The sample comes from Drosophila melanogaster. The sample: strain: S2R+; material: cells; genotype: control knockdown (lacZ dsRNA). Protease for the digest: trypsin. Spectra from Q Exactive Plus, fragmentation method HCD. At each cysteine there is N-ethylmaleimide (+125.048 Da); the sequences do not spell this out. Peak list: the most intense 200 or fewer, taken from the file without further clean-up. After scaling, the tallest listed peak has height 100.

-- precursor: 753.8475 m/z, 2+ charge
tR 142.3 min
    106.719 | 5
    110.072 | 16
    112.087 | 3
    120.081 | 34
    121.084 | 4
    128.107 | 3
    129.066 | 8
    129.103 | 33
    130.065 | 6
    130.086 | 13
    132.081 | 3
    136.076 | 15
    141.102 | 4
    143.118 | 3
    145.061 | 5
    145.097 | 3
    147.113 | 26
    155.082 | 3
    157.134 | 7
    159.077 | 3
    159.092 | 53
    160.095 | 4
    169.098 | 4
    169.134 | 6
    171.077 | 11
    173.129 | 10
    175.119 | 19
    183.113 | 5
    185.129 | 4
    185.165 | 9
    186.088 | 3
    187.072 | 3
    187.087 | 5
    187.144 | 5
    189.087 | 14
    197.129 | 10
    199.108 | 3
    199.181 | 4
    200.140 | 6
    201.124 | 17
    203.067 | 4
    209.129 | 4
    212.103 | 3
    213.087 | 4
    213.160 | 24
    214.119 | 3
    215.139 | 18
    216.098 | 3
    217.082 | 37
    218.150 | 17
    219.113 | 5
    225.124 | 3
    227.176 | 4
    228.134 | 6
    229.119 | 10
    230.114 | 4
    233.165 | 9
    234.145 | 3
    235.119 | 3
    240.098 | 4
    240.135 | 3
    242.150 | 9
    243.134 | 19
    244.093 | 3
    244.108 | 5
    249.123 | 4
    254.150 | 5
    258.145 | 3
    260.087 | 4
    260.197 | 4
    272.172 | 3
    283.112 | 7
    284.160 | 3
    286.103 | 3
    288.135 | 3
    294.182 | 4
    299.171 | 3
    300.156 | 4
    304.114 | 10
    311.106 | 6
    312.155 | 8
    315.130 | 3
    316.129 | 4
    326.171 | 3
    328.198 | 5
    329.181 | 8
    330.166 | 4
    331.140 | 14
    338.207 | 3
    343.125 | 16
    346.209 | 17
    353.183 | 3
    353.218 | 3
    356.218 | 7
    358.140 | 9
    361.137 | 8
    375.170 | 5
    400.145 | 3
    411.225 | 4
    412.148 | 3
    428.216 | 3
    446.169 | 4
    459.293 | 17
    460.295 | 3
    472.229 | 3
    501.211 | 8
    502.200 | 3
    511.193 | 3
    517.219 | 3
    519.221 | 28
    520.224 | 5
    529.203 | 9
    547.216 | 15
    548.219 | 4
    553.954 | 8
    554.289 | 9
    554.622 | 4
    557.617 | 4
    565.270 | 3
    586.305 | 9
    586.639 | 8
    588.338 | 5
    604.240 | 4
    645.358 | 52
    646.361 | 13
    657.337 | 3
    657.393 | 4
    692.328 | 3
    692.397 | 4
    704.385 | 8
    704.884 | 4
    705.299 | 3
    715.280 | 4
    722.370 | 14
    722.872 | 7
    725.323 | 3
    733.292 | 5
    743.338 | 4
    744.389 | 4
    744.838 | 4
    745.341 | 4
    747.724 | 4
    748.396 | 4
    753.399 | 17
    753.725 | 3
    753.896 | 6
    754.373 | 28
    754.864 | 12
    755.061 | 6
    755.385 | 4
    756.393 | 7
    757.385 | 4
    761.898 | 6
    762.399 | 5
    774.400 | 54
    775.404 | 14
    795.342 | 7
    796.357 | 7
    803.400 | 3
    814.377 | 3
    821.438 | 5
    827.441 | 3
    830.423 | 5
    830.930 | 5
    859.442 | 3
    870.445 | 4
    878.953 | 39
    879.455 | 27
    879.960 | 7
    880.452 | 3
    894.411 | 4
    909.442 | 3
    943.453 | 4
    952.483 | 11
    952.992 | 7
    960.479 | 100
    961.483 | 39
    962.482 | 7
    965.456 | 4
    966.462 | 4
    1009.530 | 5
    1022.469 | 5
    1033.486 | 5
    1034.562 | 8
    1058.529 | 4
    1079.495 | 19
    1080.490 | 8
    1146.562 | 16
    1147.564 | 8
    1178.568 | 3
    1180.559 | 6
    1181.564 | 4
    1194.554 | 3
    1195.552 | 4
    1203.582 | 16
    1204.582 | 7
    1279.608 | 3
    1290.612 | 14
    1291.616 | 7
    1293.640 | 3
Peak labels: 147.113 y1, 218.150 y2, 346.209 y3, 459.293 y4, 588.338 y5, 645.358 y6, 774.400 y7, 960.479 y8, 1146.562 y9, 1203.582 y10, 1290.612 y11, 217.082 b2, 304.114 b3, 361.137 b4, 547.216 b5, 733.292 b6, 129.103 y1-H2O, 130.086 y1-NH3, 200.140 y2-H2O, 201.124 y2-NH3, 328.198 y3-H2O, 329.181 y3-NH3, 756.393 y7-H2O, 943.453 y8-NH3, 472.229 y8-NH3 2+, 565.270 y9-NH3 2+, 286.103 b3-H2O, 343.125 b4-H2O, 529.203 b5-H2O, 715.280 b6-H2O, 189.087 a2, 519.221 a5, 705.299 a6, 744.838 prec-H2O 2+, 145.061 int(SG), 159.077 int(EG-CO), 187.072 int(EG), 203.067 int(DS), 215.139 int(EL-CO), 225.124 int(EL-H2O), 242.150 int(LQ), 243.134 int(EL), 244.108 int(GW), 260.087 int(DSG), 288.135 int(WE-CO), 300.156 int(GEL), 316.129 int(WE), 331.140 int(SGW), 428.216 int(GELQ), 446.169 int(DSGW), 517.219 int(SGWW), 159.092 imm W, 160.095 imm W iso1, 460.295 y4 iso1, 520.224 a5 iso1, 548.219 b5 iso1, 646.361 y6 iso1, 745.341 prec-H2O 2+ iso1, 775.404 y7 iso1, 961.483 y8 iso1, 962.482 y8 iso2, 1147.564 y9 iso1, 1204.582 y10 iso1, 1291.616 y11 iso1
Top hit: TDSGWWEGELQAK (high)
Formula: C67H95N17O23
Monoisotopic mass: 1505.6787 Da
Bonds covered: 11 of 12
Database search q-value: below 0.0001
Observed mass: 1505.680 Da
Order not shown by the fragments: T1-D2